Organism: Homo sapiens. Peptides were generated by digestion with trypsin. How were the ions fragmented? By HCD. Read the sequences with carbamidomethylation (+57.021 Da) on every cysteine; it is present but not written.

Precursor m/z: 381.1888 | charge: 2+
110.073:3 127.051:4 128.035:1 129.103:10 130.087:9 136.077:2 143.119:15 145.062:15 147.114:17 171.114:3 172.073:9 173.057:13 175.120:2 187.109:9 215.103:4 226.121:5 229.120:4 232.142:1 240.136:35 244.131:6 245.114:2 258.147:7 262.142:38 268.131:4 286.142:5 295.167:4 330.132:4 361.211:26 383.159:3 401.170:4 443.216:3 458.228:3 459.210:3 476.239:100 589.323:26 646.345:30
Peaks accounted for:
m/z 147.11: y1 +K
m/z 262.14: y2 +D
m/z 361.21: y3 +V
m/z 476.24: y4 +D
m/z 589.32: y5 +I
m/z 295.17: y5(2+)
m/z 646.35: y6 +G
m/z 173.06: b2 +N[Deamidated]G
m/z 286.14: b3 +I
m/z 401.17: b4 +D
m/z 129.10: y1-H2O
m/z 130.09: y1-NH3
m/z 244.13: y2-H2O
m/z 245.11: y2-NH3
m/z 458.23: y4-H2O
m/z 459.21: y4-NH3
m/z 268.13: b3-H2O
m/z 383.16: b4-H2O
m/z 145.06: a2
m/z 258.15: a3
m/z 143.12: int. GI-CO
m/z 171.11: int. GI
m/z 187.11: int. DV-CO
m/z 215.10: int. DV
m/z 229.12: int. ID
m/z 330.13: int. DVD
m/z 443.22: int. IDVD
Best match: N[Deamidated]GIDVDK (almost certain)
Modifications: deamidation on N1
Molecular formula: C31H52N8O14
Precursor mass error: +3.6 ppm
Organism: Homo sapiens
Observed mass: 760.363 Da
Residues whose order the peaks leave open: none